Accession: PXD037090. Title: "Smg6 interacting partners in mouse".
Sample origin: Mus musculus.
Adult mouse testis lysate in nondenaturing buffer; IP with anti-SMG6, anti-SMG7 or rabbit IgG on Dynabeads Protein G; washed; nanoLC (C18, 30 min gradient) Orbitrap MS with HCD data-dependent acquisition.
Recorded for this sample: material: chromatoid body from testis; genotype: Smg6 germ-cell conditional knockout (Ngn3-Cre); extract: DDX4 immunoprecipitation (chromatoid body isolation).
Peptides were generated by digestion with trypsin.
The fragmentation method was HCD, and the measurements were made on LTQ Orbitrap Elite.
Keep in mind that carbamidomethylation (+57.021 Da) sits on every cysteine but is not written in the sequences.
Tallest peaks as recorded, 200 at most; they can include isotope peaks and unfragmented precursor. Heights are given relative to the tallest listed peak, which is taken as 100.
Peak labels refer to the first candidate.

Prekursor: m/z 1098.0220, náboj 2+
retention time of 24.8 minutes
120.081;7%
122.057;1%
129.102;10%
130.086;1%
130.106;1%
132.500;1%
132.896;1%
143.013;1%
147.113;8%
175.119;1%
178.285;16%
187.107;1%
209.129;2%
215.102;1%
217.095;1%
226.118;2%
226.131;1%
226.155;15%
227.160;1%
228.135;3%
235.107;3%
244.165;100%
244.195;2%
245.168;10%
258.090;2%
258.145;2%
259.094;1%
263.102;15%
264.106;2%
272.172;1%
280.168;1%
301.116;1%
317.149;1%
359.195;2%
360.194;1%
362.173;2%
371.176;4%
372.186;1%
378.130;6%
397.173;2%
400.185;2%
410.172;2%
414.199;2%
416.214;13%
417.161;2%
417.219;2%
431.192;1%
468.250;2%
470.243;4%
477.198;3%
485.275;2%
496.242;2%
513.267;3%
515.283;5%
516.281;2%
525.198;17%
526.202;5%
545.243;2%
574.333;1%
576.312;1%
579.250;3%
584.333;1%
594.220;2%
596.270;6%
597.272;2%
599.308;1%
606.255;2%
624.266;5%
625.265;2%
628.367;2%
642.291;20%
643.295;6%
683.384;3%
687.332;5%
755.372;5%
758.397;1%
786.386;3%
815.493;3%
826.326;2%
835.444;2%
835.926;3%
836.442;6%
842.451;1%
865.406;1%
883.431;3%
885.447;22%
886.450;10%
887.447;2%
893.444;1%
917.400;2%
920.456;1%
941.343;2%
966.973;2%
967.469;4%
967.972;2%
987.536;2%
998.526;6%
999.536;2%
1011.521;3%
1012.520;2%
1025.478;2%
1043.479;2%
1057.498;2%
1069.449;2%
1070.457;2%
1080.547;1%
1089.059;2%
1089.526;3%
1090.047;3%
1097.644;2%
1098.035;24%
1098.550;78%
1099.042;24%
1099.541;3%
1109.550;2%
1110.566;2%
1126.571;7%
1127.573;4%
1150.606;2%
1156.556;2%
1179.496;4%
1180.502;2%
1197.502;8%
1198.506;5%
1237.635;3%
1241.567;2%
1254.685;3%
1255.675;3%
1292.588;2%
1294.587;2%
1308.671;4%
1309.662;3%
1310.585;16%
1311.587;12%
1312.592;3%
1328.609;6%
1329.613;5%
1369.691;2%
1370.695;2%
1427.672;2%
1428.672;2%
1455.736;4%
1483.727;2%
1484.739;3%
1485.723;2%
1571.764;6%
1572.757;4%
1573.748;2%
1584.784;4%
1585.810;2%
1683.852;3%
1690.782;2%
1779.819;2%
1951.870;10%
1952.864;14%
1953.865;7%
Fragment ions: 120.08 is imm F | 129.10 is y1-H2O | 130.09 is y1-NH3 | 130.11 is y1-H2O isotope | 147.11 is y1 | 187.11 is int VS | 215.10 is int DV | 226.16 is y2-H2O | 227.16 is y2-H2O isotope | 235.11 is a2 | 244.17 is y2 | 245.17 is y2 isotope | 258.09 is int PC | 263.10 is b2 | 264.11 is b2 isotope | 359.20 is y3 | 362.17 is int FDV | 371.18 is int LPC | 372.19 is int DKQ | 378.13 is int DFD | 410.17 is b3 | 416.21 is y4 | 417.16 is int DVSD | 417.22 is y4 isotope | 470.24 is int PCLV | 477.20 is int DFDV | 515.28 is y5 | 516.28 is y5 isotope | 525.20 is b4 | 526.20 is b4 isotope | 596.27 is a5 | 597.27 is a5 isotope | 606.26 is b5-H2O | 624.27 is b5 | 625.27 is b5 isotope | 628.37 is y6 | 642.29 is int PCLVGD | 643.30 is int PCLVGD isotope | 786.39 is y14²⁺ | 826.33 is b7 | 835.93 is y15²⁺ | 885.45 is y8 | 886.45 is y8 isotope | 887.45 is y8 2nd isotope | 893.44 is y16²⁺ | 941.34 is b8 | 966.97 is y17²⁺ | 967.47 is y17²⁺ isotope | 967.97 is y17²⁺ 2nd isotope | 998.53 is y9 | 999.54 is y9 isotope | 1069.45 is b9 | 1070.46 is b9 isotope | 1109.55 is y10-NH3 | 1179.50 is b10-H2O | 1180.50 is b10-H2O isotope | 1197.50 is b10 | 1198.51 is b10 isotope | 1254.69 is y11 | 1292.59 is b11-H2O | 1310.59 is b11 | 1311.59 is b11 isotope | 1312.59 is b11 2nd isotope | 1484.74 is y13 | 1571.76 is y14 | 1572.76 is y14 isotope | 1573.75 is y14 2nd isotope | 1779.82 is b15 | 1951.87 is b17 | 1952.86 is b17 isotope | 1953.87 is b17 2nd isotope
Suggested sequence: FDFDVSDDKQLPCLVGDPK, 99%
Share of listed intensity explained: 58%
Bonds covered: 16 of 18
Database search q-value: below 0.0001
Protein: Steroid 17-alpha-hydroxylase/17,20 lyase (Cyp17a1, P27786)
Precursor neutral mass: 2194.029 Da